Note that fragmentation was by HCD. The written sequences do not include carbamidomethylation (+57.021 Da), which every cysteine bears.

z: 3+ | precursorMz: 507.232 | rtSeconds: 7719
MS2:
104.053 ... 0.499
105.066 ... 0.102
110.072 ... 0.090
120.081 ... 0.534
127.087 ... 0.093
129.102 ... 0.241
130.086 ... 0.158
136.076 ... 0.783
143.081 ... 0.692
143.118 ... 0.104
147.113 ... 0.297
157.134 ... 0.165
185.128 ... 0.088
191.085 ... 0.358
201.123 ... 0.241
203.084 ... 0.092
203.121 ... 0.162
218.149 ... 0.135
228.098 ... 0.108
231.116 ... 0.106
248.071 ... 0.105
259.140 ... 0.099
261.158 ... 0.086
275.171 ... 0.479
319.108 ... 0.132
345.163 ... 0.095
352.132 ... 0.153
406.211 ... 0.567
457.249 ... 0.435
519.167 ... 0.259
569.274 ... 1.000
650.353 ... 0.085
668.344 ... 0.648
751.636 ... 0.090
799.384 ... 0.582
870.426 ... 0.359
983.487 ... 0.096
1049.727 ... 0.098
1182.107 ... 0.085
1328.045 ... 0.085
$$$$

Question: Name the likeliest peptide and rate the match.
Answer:
1. SMSCALAMVYMGAK, near certain, 99%

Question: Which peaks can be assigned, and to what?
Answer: 104.053 -> Imm-M, 129.102 -> y1-H2O, 130.086 -> y1-NH3, 136.076 -> Imm-Y, 147.113 -> y1, 157.134 -> int. AL-CO, 185.128 -> int. AL, 191.085 -> a2, 201.123 -> y2-NH3, 203.084 -> int. AM, 203.121 -> int. MV-CO, 218.149 -> y2, 231.116 -> int. MV, 248.071 -> int. SC, 275.171 -> y3, 319.108 -> int. SCA, 352.132 -> int. YMG, 406.211 -> y4, 519.167 -> b5-H2O, 569.274 -> y5, 668.344 -> y6, 799.384 -> y7, 870.426 -> y8

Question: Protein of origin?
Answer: Serpin B6 (SERPINB6, P35237), residues 33 to 46.

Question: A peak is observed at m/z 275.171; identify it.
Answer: The peak at m/z 275.171 is y3: the last 3 residues (GAK), charge 1+.